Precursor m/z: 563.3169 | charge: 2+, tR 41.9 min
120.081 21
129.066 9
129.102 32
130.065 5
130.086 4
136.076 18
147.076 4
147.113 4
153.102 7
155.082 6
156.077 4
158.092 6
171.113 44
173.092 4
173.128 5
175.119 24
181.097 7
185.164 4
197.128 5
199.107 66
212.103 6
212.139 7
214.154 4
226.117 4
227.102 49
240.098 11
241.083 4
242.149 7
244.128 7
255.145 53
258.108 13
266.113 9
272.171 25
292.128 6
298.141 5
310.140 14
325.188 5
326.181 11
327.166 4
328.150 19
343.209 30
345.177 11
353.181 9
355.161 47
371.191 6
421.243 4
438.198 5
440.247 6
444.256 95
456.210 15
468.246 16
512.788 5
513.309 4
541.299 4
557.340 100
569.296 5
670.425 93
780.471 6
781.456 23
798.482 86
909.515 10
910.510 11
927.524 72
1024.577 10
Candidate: TPEQLITAPR
Certainty: very strong
Runners-up: n/a
Modifications: none; Formula: C49H84N14O16; Calculated mass: 1124.6190 Da; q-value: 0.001; Termini: one end was not made by the enzyme
Peak labels:
120.081 21 ?
129.066 9 ?
129.102 32 ?
130.065 5 ?
130.086 4 ?
136.076 18 ?
147.076 4 ?
147.113 4 ?
153.102 7 ?
155.082 6 TA-18 internal
156.077 4 ?
158.092 6 y1-17
171.113 44 a2
173.092 4 TA internal
173.128 5 ?
175.119 24 y1
181.097 7 b2-18
185.164 4 ?
197.128 5 ?
199.107 66 b2
212.103 6 ?
212.139 7 ?
214.154 4 QL-28 internal
226.117 4 ?
227.102 49 PE internal
240.098 11 EQ-18 internal
241.083 4 ?
242.149 7 QL internal
244.128 7 ?
255.145 53 y2-17
258.108 13 EQ internal
266.113 9 ?
272.171 25 y2
292.128 6 ?
298.141 5 ?
310.140 14 b3-18
325.188 5 ?
326.181 11 y3-17
327.166 4 ?
328.150 19 b3
343.209 30 y3
345.177 11 ?
353.181 9 EQL-18 internal
355.161 47 PEQ internal
371.191 6 EQL internal
421.243 4 ?
438.198 5 b4-18
440.247 6 ?
444.256 95 y4
456.210 15 b4
468.246 16 PEQL internal
512.788 5 y9(2+)
513.309 4 ?
541.299 4 a5
557.340 100 y5
569.296 5 b5
670.425 93 y6
780.471 6 y7-18
781.456 23 y7-17
798.482 86 y7
909.515 10 y8-18
910.510 11 ?
927.524 72 y8
1024.577 10 y9

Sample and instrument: Sample details: material: conidial surface peptides (trypsin shaving); medium: potato dextrose agar. The sample was digested using trypsin. Source instrument: Q Exactive HF.